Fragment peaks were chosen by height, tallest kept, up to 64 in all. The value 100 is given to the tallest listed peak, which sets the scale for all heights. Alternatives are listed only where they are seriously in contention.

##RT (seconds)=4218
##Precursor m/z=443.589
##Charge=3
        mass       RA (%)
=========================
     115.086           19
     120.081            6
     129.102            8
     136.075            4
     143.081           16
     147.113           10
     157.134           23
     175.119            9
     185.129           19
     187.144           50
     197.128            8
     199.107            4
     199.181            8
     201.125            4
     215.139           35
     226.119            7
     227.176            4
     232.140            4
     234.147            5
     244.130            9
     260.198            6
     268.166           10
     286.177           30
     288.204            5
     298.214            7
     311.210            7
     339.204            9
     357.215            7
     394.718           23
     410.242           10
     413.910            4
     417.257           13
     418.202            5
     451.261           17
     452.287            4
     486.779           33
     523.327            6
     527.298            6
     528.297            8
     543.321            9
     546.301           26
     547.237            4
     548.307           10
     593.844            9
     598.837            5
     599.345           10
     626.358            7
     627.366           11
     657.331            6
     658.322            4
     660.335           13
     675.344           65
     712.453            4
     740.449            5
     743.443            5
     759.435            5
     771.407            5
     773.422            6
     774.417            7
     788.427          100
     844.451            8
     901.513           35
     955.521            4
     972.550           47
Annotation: y(1) +K (147.113); y(3) +NR (417.257); y(4) +E (546.301); y(5) +E (675.344); y(6) +L (788.427); y(6)^2 (394.718); y(7) +I (901.513); y(7)^2 (451.261); y(8) +A (972.550); y(8)^2 (486.779); y(9)^2 +L (543.321); y(10)^2 +T (593.844); b(2) +AA (143.081); b(3) +T (244.130); b(4) +L (357.215); y(1)-H2O (129.102); y(5)-H2O (657.331); y(5)-NH3 (658.322); y(6)-NH3 (771.407); y(8)-NH3 (955.521); b(3)-H2O (226.119); b(4)-H2O (339.204); b(5)-H2O (410.242); b(6)-H2O (523.327); a(2) (115.086); internal-LA-CO (157.134); internal-LA (185.129); internal-TL-CO (187.144); internal-TL-H2O (197.128); internal-IL-CO (199.181); internal-TL (215.139); internal-IL (227.176); internal-ATL-H2O (268.166); internal-ATL (286.177); internal-LAI (298.214)
Proposed peptide: AATLAILEENRK (0.99)
Theoretical neutral mass: 1327.7460 Da
Bond coverage: 9 of 11
From protein: Calponin-homology (CH) domain-containing protein (cpt-2, G5ECS9)
Location: 505-516
Species: Caenorhabditis elegans
Neutral mass: 1327.745 Da

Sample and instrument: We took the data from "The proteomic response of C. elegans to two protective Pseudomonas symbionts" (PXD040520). The sample derives from Caenorhabditis elegans. Sample conditions: material: whole body; genotype: wild type; treatment: Escherichia coli OP50 (control); time: 12 h post L4 (young adult); medium: peptone-free medium plates. Proteins were subjected to digestion with trypsin. Data were collected with HCD fragmentation on Orbitrap Fusion Lumos.